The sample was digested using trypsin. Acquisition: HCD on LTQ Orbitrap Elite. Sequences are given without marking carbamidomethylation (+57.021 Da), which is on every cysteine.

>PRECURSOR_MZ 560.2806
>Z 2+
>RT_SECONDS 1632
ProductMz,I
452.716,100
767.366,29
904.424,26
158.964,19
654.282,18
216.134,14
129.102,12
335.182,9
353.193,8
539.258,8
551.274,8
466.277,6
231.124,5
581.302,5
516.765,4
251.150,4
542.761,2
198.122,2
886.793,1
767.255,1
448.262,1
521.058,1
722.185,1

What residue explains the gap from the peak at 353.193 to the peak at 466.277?
The interval measures 113.084 and matches leucine or isoleucine (L/I), residue mass 113.084.

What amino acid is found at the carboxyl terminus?
Arginine, R.

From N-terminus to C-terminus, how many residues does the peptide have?
The peptide is 9 residues long.

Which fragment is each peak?
539.258 y4, 654.282 y5 +D, 767.366 y6 +L, 904.424 y7 +H, 452.716 y7(2+), 516.765 y8(2+) +K, 216.134 b2 +SK, 353.193 b3 +H, 466.277 b4 +L, 581.302 b5 +D, 198.122 b2-H2O, 335.182 b3-H2O, 448.262 b4-H2O, 551.274 precursor-H2O(2+), 251.150 int(HL)

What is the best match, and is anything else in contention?
SKHLDYNSR [0.99]

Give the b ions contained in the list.
b2, b3, b4 and b5.